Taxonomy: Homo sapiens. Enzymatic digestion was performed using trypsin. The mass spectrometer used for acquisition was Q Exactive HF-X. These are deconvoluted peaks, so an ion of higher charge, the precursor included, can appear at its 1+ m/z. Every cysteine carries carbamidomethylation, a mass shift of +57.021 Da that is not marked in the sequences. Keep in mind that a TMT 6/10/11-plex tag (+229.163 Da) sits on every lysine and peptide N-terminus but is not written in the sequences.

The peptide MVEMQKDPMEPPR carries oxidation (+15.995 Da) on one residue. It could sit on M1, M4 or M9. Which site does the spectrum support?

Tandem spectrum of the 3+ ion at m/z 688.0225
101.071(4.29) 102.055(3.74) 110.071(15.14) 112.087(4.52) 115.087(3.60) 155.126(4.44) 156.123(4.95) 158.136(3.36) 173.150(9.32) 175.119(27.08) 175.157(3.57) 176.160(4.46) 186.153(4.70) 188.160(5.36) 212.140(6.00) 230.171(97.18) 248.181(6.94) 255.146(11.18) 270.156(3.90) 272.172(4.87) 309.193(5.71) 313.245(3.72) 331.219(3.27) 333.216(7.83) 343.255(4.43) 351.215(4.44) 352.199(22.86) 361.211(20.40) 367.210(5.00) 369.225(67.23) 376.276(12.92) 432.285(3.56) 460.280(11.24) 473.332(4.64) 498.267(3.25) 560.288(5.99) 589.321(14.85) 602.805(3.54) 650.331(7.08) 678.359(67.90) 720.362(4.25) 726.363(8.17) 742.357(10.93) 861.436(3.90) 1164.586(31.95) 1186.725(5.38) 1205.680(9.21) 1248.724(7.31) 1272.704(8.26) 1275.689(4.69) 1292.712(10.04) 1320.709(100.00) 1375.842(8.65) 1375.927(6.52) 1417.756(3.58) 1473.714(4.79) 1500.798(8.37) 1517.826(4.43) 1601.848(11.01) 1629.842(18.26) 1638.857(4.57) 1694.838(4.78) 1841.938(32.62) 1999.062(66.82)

The observation of y(6) at 742.357, b(6) at 1205.680 and b(7) at 1320.709 is consistent with M9 and inconsistent with M4. It is M9, and not M1, that fits b(1) at 361.211, b(3) at 589.321 and b(7) at 1320.709. The peptide is MVEMQKDPM[Oxidation]EPPR; the site is M9.

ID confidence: 0.99
Peak annotations: 101.071 [imm. Q], 102.055 [imm. E], 112.087 [imm. R-NH3], 175.119 [y(1)], 230.171 [cleaved tag], 255.146 [y(2)-NH3], 272.172 [y(2)], 333.216 [a(1)], 351.215 [y(3)-H2O], 352.199 [y(3)-NH3], 361.211 [b(1)], 369.225 [y(3)], 432.285 [a(2)], 460.280 [b(2)], 498.267 [y(4)], 589.321 [b(3)], 678.359 [y(6)-CH4SO], 720.362 [b(4)], 742.357 [y(6)], 1205.680 [b(6)], 1292.712 [a(7)], 1320.709 [b(7)], 1417.756 [b(8)], 1500.798 [b(9)-CH4SO], 1629.842 [b(10)-CH4SO]